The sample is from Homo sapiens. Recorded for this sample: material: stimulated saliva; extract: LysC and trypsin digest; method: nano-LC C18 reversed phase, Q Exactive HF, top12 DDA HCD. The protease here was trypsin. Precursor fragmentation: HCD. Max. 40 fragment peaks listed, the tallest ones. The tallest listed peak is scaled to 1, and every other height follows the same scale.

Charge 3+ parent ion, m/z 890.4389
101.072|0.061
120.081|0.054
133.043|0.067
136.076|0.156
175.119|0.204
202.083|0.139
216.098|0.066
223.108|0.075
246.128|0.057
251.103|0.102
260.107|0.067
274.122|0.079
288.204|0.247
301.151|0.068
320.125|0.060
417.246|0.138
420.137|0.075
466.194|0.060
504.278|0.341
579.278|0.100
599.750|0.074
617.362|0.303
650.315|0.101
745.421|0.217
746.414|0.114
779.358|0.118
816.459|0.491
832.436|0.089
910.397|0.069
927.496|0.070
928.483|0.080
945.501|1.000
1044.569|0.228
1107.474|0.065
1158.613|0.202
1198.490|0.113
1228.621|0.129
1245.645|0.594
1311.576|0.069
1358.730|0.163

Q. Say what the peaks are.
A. 945.501: y(8), 1245.645: y(11), 816.459: y(7), 504.278: y(4), 617.362: y(5), 288.204: y(2), 1044.569: y(9), 745.421: y(6), 175.119: y(1), 1158.613: y(10), 1358.730: y(12), 136.076: Y immonium, 202.083: int(SN), 417.246: y(3), 1228.621: y(11)-NH3, 779.358: b(7), 1198.490: b(10), 251.103: b(2), 650.315: b(6), 579.278: b(5), 928.483: y(8)-NH3, 274.122: int(C[+57.0215]L), 420.137: int(MQC[+57.0215]), 223.108: a(2), 927.496: y(8)-H2O, 1311.576: b(11), 910.397: b(8), 301.151: int(SNV), 260.107: int(MQ), 133.043: C(cam) immonium, 216.098: int(SQ), 101.072: Q immonium, 466.194: b(4), 320.125: b(3)-H2O, 246.128: int(C[+57.0215]L-CO)

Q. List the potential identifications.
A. YSSQLAQ[+0.9840]MQC[+57.0215]LISNVEAQLSEIR
Reliability: 0.99

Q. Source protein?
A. Keratin, type I cuticular Ha6 (KRT36, O76013), residues 344 to 366.

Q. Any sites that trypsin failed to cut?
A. No, none.

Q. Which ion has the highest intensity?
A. That peak, m/z 945.501, is y(8): the last 8 residues (EAQLSEIR), charge 1+.

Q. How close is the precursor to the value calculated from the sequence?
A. Theoretical m/z = 890.4352, thus error = +4.2 ppm.